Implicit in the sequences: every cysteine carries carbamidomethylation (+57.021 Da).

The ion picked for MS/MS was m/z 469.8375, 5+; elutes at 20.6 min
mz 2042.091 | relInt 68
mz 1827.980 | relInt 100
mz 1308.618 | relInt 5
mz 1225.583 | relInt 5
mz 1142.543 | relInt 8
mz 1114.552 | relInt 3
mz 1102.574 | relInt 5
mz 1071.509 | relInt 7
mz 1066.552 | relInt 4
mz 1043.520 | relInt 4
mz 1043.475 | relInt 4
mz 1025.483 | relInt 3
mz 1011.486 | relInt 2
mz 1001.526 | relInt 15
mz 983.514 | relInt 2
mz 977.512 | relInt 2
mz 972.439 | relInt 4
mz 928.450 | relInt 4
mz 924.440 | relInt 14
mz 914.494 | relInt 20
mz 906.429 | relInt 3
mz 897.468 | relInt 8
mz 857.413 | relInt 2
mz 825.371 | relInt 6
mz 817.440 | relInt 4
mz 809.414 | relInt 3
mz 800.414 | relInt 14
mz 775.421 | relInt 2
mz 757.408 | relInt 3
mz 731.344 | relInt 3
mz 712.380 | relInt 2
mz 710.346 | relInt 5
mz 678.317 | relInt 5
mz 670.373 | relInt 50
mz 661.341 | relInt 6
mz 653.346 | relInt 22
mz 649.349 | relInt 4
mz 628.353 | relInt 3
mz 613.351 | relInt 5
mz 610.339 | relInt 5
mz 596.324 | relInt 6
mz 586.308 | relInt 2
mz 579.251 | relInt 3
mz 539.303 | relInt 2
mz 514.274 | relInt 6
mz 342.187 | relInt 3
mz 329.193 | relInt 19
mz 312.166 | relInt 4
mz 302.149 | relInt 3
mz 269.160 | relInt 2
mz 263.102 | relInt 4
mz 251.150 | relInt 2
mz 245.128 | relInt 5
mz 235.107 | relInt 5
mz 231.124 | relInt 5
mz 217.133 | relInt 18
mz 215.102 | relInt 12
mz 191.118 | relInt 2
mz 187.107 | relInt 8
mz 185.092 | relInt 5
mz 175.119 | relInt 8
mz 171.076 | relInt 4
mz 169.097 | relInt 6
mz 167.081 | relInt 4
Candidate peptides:
1. VDSEKHIDFATTSPFGGARPGR (confidence 99%)
Elemental formula: C102H157N31O33
Mass error: -2.1 ppm
Share of listed intensity explained: 54%
Backbone bonds with an ion: 13 of 21
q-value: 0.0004
Source protein: 40S ribosomal protein S9, putative (PF3D7_0520000, Q8I3R0)
Residues: 150-171
Organism: Plasmodium falciparum
Precursor neutral mass: 2344.151 Da
Residues whose order the peaks leave open: V1-D2, S3-I7, G17-R19, P20-G21
Peak annotations:
- 167.081: int. SP-H2O
- 175.119: y1
- 185.092: int. SP
- 187.107: a2
- 215.102: b2
- 217.133: int. PF-CO
- 235.107: int. DF-CO
- 245.128: int. PF
- 251.150: int. HI
- 263.102: int. DF
- 302.149: int. PFG
- 312.166: y3-NH3
- 329.193: y3
- 342.187: int. GGAR
- 539.303: y5-NH3
- 586.308: int. PFGGAR
- 596.324: y6-NH3
- 613.351: y6
- 653.346: y7-NH3
- 670.373: y7
- 678.317: b6-H2O
- 800.414: y8-NH3
- 809.414: b7
- 817.440: y8
- 897.468: y9-NH3
- 906.429: b8-H2O
- 914.494: y9
- 924.440: b8
- 983.514: y10-H2O
- 1001.526: y10
- 1043.520: a9
- 1071.509: b9
- 1102.574: y11
- 1114.552: y21-H2O 2+
- 1142.543: b10
- 1225.583: b11-H2O

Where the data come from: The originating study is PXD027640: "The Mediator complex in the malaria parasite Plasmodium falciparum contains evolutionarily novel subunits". The sample was taken from Plasmodium falciparum 3D7. Co-immunoprecipitation of HA-tagged PfMed31 from P. falciparum 3D7 parasites; bound proteins analysed by LC-MS/MS on a Q Exactive. The protease here was trypsin. Acquired on Q Exactive.